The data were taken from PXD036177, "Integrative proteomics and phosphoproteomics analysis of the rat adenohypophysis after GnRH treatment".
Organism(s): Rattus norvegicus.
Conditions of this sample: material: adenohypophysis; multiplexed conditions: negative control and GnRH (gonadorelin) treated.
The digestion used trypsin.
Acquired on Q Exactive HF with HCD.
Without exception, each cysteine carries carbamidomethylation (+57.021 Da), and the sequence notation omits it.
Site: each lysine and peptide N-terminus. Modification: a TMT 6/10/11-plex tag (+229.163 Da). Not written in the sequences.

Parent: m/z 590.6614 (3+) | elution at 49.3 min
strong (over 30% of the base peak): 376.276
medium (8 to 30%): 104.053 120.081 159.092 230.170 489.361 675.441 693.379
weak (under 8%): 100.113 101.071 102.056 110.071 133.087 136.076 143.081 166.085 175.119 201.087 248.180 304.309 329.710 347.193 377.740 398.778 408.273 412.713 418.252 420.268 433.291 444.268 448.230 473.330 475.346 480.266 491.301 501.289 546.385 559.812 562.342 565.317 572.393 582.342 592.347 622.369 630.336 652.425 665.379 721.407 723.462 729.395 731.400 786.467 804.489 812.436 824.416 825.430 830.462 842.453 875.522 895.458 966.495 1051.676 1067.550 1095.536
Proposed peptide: TSFQMAAEWLK (confident, 99%)
Modifications: only the fixed ones | Chemical formula: C76[13C]8H130N16[15N]2O21S | Theoretical neutral mass: 1768.9588 Da | Precursor mass error: +2.0 ppm | Share of listed intensity explained: 74% | Backbone bonds with an ion: 9 of 10 | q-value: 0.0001
Fragment matches:
y1	376.276
y2	489.361
y3	675.441
y4	804.489
y5	875.522
b2	418.252
b3	565.317
b4	693.379
b5	824.416
b6	895.458
b7	966.495
b8	1095.536
y3-17(2+)	329.710
y4-18	786.467
a4	665.379
a8	1067.550
internal AA	143.081
internal AE	201.087
Q immonium	101.071
E immonium	102.056
M immonium	104.053
F immonium	120.081
W immonium	159.092
cleaved tag	230.170